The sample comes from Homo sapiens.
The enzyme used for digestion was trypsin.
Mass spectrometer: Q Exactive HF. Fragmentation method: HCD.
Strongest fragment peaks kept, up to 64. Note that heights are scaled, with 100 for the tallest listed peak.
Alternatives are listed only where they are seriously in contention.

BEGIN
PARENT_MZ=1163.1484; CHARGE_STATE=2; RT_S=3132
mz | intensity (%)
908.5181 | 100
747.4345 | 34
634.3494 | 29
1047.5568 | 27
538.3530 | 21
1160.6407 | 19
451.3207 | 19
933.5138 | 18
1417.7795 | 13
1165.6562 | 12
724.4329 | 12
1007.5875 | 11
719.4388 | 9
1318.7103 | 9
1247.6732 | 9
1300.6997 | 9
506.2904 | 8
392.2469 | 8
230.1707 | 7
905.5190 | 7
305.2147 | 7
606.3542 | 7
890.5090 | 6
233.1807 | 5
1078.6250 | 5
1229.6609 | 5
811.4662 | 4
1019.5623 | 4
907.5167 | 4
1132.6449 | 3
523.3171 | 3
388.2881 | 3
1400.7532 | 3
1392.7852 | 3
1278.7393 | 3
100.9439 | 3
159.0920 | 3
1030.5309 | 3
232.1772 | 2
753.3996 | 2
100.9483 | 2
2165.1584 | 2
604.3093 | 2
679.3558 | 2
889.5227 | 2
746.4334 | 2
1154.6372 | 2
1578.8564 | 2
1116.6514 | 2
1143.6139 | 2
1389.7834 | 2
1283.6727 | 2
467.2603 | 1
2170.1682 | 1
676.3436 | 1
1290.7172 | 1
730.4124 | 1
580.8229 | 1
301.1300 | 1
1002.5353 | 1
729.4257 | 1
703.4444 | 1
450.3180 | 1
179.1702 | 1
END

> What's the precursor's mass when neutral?
In daltons, 2324.282, from (m/z − 1.00728) × 2.

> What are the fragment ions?
451.3207 (y1), 538.3530 (y2), 724.4329 (y3), 811.4662 (y4), 908.5181 (y5), 1007.5875 (y6), 1078.6250 (y7), 1165.6562 (y8), 1278.7393 (y9), 1392.7852 (y10), 1578.8564 (y11), 392.2469 (b1), 506.2904 (b2), 634.3494 (b3), 747.4345 (b4), 933.5138 (b5), 1047.5568 (b6), 1160.6407 (b7), 1247.6732 (b8), 1318.7103 (b9), 1417.7795 (b10), 890.5090 (y5-H2O), 729.4257 (b4-H2O), 730.4124 (b4-NH3), 1030.5309 (b6-NH3), 1143.6139 (b7-NH3), 1229.6609 (b8-H2O), 1300.6997 (b9-H2O), 1400.7532 (b10-NH3), 606.3542 (a3), 719.4388 (a4), 905.5190 (a5), 1019.5623 (a6), 1132.6449 (a7), 1290.7172 (a9), 1389.7834 (a10), 1154.6372 (parent-NH3++), 301.1300 (internal-WN), 159.0920 (Imm-W), 305.2147 (cleaved tag)

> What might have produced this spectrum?
[TMTpro]-SNQLWNISAVPSWSK[TMTpro] [high, 99%]

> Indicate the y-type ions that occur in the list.
y1, y2, y3, y4, y5, y6, y7, y8, y9, y10 and y11.

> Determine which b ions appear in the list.
b1, b2, b3, b4, b5, b6, b7, b8, b9 and b10.